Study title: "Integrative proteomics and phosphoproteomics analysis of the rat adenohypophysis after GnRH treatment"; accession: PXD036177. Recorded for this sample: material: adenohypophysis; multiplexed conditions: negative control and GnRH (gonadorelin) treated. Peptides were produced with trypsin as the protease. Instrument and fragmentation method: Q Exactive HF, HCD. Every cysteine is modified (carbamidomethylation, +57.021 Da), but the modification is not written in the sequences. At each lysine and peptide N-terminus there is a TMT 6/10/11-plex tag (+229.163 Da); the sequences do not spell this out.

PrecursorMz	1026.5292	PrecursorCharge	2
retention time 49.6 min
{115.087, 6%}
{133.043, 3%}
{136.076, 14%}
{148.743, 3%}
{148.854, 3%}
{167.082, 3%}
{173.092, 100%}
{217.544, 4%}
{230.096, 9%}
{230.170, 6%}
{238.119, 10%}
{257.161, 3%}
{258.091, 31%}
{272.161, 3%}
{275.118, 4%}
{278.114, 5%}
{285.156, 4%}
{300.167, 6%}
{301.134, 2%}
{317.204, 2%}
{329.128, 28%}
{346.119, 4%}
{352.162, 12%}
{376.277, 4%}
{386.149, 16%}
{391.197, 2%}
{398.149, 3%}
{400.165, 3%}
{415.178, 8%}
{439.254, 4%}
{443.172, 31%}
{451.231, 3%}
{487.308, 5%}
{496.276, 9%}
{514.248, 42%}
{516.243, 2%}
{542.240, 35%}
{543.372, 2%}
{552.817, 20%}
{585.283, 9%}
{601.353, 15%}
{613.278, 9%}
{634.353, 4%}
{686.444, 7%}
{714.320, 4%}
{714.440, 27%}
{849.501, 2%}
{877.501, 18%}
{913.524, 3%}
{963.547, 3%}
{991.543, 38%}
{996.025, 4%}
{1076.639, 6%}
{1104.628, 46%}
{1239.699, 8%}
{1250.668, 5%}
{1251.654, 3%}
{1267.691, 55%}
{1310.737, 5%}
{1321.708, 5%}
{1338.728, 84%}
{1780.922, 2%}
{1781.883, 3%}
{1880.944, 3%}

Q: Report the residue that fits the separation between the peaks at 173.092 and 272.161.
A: That is a gap of 99.069, so it matches valine (V) (residue mass 99.068).

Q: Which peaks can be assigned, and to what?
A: 173.092 y2 | 272.161 y3 | 714.320 y8 | 317.204 b1 | 487.308 b3 | 601.353 b4 | 714.440 b5 | 877.501 b6 | 991.543 b7 | 1104.628 b8 | 1267.691 b9 | 1338.728 b10 | 1250.668 b9-NH3 | 1321.708 b10-NH3 | 686.444 a5 | 849.501 a6 | 963.547 a7 | 1076.639 a8 | 1239.699 a9 | 1310.737 a10 | 230.096 int(PC-CO) | 258.091 int(PC) | 278.114 int(YN) | 285.156 int(GLN) | 329.128 int(APC) | 346.119 int(CAGG) | 386.149 int(PCAG) | 391.197 int(NIY) | 400.165 int(APCA) | 443.172 int(PCAGG) | 542.240 int(PCAGGV) | 133.043 Imm-C(cam) | 136.076 Imm-Y | 230.170 intact tag

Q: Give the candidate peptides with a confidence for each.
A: SGLNIYNLYAPCAGGVPG
How sure: firm

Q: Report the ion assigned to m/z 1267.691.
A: m/z: 1267.691 | Ion: b9 | Description: the first 9 residues (SGLNIYNLY), charge 1+

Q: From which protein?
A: Carboxypeptidase (Ctsa, A6JXC2), residues 283 to 300; the same sequence is also encoded elsewhere (other genes: 1).

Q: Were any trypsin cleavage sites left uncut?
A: No missed cleavages.

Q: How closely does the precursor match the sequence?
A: The deviation from the calculated m/z of 1026.5247 is +4.4 ppm.